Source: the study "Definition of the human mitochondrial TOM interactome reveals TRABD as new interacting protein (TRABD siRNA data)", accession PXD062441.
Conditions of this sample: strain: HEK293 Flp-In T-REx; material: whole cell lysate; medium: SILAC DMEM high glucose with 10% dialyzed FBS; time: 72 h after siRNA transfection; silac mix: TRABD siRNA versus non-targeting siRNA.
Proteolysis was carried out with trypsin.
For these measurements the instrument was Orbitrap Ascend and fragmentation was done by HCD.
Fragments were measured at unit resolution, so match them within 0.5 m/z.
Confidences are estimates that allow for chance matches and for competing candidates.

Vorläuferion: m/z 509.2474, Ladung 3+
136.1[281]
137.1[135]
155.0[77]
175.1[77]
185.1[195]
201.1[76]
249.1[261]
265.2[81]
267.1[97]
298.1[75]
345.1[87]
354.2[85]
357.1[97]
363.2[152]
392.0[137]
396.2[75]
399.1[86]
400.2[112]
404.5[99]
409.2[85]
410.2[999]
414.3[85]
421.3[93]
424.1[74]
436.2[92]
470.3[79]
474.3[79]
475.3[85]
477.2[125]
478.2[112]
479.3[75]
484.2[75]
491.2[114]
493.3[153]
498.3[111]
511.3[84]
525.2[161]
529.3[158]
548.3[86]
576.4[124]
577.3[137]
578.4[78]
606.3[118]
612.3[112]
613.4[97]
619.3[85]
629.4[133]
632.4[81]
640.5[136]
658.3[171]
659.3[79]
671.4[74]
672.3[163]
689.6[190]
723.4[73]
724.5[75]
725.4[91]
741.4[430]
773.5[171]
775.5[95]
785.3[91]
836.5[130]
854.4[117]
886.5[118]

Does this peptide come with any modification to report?
Yes, modified as follows: a heavy SILAC label on R12.

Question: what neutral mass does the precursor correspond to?
Result 1524.720 Da; calc: (m/z − 1.00728) × 3.

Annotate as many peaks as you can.
185.1 y1 +R[+10.0083]; 410.2 y3 +PQ; 525.2 y4 +D; 672.3 y5 +F; 773.5 y6 +T; 886.5 y7 +L; 577.3 y9²⁺ +HE; 511.3 b4; 854.4 b7 +ELT; 671.4 b11²⁺; 612.3 a5

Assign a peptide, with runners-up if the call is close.
FPEHELTFDPQR[+10.0083] 99%